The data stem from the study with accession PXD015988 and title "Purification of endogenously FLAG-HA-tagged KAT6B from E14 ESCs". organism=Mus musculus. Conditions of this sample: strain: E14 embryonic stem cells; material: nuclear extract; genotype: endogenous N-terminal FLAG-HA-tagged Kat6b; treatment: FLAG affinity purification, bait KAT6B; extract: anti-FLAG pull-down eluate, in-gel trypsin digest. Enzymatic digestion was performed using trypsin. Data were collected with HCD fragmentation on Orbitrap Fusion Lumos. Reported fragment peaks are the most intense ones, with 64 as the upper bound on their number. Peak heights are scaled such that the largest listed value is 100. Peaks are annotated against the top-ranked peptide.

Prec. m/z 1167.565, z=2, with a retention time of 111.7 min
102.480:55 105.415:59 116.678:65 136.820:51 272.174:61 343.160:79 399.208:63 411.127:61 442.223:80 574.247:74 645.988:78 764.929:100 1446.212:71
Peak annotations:
- y3 +HSR, 399.208
- b3 +DVQ, 343.160
- b4 +V, 442.223
Likeliest peptide: DVQVNLGYLC[Carbamidomethyl]QAC[Carbamidomethyl]TSLLHSR (weak)
Measured neutral mass: 2333.115 Da